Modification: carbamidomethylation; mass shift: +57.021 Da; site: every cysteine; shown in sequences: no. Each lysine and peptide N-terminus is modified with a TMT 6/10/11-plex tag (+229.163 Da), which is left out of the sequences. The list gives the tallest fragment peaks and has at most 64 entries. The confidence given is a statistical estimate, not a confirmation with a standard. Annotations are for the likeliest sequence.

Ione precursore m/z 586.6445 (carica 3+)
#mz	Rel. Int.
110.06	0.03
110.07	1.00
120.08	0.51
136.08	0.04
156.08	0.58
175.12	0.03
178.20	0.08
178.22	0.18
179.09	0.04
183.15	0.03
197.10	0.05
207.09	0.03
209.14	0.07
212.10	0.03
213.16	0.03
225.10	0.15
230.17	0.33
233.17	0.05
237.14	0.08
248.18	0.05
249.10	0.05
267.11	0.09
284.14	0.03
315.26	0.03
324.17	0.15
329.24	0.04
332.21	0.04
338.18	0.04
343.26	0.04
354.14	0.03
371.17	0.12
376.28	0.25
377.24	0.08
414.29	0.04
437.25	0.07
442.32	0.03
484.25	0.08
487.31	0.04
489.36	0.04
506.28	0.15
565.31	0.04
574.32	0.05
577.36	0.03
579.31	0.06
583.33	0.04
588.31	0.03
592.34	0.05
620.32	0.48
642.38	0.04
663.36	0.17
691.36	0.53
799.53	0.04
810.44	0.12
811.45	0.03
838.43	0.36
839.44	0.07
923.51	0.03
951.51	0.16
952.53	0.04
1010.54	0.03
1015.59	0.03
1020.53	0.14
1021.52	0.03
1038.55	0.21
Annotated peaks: 156.08 [y1+ +H], 284.14 [y2+ +Q], 371.17 [y3+ +S], 484.25 [y4+ +I], 583.33 [y5+ +V], 377.24 [b1+ +F], 506.28 [b2+ +E], 620.32 [b3+ +N], 691.36 [b4+ +A], 838.43 [b5+ +F], 951.51 [b6+ +L], 1038.55 [b7+ +S], 588.31 [b8++ +H], 267.11 [y2-NH3+], 354.14 [y3-NH3+], 565.31 [y5-H2O+], 1020.53 [b7-H2O+], 1021.52 [b7-NH3+], 579.31 [b8-H2O++], 592.34 [a3+], 663.36 [a4+], 810.44 [a5+], 923.51 [a6+], 197.10 [SH-CO internal], 207.09 [SH-H2O internal], 209.14 [HV-CO internal], 213.16 [VI internal], 225.10 [SH internal], 237.14 [HV internal], 324.17 [SHV internal], 338.18 [LSH internal], 437.25 [LSHV internal], 110.07 [immonium H], 120.08 [immonium F], 230.17 [intact tag]
Potential peptides: {"FENAFLSHVISQH": "confident"}
PTMs: only the fixed ones | Formula: C78[13C]4H121N20[15N]O22 | Calculated monoisotopic mass: 1756.9100 Da | Mass error: +1.0 ppm | Bonds covered: 12 of 12 | Source protein: ATP synthase F(1) complex subunit alpha, mitochondrial (Atp5f1a, Q03265) | Taxon: Mus musculus

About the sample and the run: The sample derives from Mus musculus. Recorded for this sample: run type: fraction series; material: soleus muscle. Protease used: trypsin. Precursors were fragmented using HCD; instrument: LTQ Orbitrap Elite.